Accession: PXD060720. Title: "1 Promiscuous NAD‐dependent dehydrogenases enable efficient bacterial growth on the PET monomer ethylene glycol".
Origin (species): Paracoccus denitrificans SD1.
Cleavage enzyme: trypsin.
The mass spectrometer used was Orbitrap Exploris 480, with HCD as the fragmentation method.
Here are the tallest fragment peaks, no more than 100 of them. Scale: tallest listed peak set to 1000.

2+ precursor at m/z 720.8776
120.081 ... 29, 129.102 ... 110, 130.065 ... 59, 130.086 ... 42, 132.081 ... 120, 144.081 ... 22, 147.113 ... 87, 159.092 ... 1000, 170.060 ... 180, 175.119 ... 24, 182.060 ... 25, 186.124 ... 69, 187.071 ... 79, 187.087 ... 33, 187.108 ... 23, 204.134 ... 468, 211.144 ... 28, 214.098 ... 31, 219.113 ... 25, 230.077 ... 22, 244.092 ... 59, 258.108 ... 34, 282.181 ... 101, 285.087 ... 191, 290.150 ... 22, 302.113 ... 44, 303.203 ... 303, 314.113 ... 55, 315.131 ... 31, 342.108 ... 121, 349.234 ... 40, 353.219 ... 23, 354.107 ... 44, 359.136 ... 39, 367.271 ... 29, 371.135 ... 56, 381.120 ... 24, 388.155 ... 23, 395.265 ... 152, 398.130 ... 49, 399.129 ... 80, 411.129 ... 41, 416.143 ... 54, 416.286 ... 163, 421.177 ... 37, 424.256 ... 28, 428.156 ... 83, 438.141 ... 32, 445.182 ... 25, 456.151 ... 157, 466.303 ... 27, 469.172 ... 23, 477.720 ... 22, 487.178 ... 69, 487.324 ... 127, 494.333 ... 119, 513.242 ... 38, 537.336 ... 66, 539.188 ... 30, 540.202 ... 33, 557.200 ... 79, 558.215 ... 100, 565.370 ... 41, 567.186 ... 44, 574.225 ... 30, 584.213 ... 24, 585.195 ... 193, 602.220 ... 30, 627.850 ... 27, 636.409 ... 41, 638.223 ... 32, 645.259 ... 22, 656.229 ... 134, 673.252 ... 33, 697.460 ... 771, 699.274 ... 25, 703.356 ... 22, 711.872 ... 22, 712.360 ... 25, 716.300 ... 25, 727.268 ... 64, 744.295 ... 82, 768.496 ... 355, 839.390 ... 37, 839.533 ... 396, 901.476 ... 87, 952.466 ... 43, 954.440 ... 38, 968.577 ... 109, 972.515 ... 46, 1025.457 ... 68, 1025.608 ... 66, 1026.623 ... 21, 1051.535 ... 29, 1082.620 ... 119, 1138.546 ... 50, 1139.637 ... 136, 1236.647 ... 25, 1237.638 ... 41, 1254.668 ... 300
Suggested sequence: WN[Deamidated]GGGEAAPLALVGK - near certain
PTMs: deamidation on N2
Theoretical neutral mass: 1439.7409 Da
Matched intensity: 75%
Cleavages seen: 13 of 14
Source protein: Probable cytosol aminopeptidase (pepA, A1B0H0)
Species: Paracoccus denitrificans
Observed mass: 1439.741 Da
Order taken from the database: P9-L10
Peaks accounted for: {"y_1-H2O": 129.102, "y_1-NH3": 130.086, "y_1": 147.113, "Imm-W": 159.092, "y_2-H2O": 186.124, "GE internal": 187.071, "y_2-NH3": 187.108, "y_2": 204.134, "PL internal": 211.144, "N[Deamidated]GG internal": 230.077, "GGE internal": 244.092, "GEA internal": 258.108, "APL internal": 282.181, "b_2-NH3": 285.087, "b_2": 302.113, "y_3": 303.203, "GGEA internal": 315.131, "b_3-NH3": 342.108, "y_7++": 349.234, "AAPL internal": 353.219, "b_3": 359.136, "PLAL internal": 395.265, "b_4-NH3": 399.129, "y_4": 416.286, "b_5-NH3": 456.151, "y_5": 487.324, "PLALV internal": 494.333, "a_6": 574.225, "b_6-H2O": 584.213, "b_6-NH3": 585.195, "b_6": 602.220, "a_7": 645.259, "b_7-NH3": 656.229, "b_7": 673.252, "y_7": 697.460, "precursor-H2O++": 711.872, "precursor-NH3++": 712.360, "a_8": 716.300, "b_8-NH3": 727.268, "b_8": 744.295, "y_8": 768.496, "y_9": 839.533, "b_10": 954.440, "y_10": 968.577, "y_11": 1025.608, "y_12": 1082.620, "b_12": 1138.546, "y_13": 1139.637, "y_14-H2O": 1236.647, "y_14": 1254.668}